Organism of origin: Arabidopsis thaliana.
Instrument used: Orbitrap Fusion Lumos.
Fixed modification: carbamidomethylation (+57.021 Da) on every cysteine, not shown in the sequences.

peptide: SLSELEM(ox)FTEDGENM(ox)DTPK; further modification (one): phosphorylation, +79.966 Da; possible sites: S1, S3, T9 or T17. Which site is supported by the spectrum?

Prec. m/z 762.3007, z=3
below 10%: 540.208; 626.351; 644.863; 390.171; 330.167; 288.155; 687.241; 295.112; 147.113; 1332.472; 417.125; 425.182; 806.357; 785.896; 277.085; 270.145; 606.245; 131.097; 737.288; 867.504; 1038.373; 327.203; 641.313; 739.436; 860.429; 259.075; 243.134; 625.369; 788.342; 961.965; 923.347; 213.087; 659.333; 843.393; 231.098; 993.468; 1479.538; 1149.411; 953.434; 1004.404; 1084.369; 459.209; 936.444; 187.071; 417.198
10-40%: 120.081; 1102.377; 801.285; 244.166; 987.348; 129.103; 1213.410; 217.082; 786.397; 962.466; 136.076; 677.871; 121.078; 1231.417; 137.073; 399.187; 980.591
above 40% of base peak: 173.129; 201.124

The site that agrees with y6 at 801.285, y8 at 987.348 and y9 at 1102.377 is T17 and not T9. When tested against y6 at 801.285, y8 at 987.348 and y9 at 1102.377, the placement at T17 holds and the placement at S3 does not. The ions b2 at 201.124, y6 at 801.285 and y9 at 1102.377 fit T17 and not S1. The modified site is T17, giving SLSELEM(ox)FTEDGENM(ox)DT(ph)PK.

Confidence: firm, 99%
Ion assignments: y1 +K = 147.113, y2 +P = 244.166, y3 +T(ph) = 425.182, y4 +D = 540.208, y5 +M(ox) = 687.241, y6 +N = 801.285, y8 +GE = 987.348, y9 +D = 1102.377, y10 +E = 1231.417, y11 +T = 1332.472, y12 +F = 1479.538, b2 +SL = 201.124, b3 +S = 288.155, b4 +E = 417.198, b7 +LEM(ox) = 806.357, b8 +F = 953.434, y1-H2O = 129.103, y3-H3PO4 = 327.203, y6-CH4SO = 737.288, y8-CH4SO = 923.347, y9-H3PO4 = 1004.404, y9-CH4SO = 1038.373, y9-H2O = 1084.369, y10-H2O = 1213.410, b3-H2O = 270.145, b4-H2O = 399.187, b6-H2O = 641.313, a2 = 173.129, int(GE) = 187.071, int(TE-H2O) = 213.087, int(SE) = 217.082, int(TE) = 231.098, int(EL) = 243.134, int(EM(ox)-H2O) = 259.075, int(EM(ox)) = 277.085, int(M(ox)F) = 295.112, int(LSE) = 330.167, int(LEM(ox)) = 390.171, int(SELE) = 459.209, imm. F = 120.081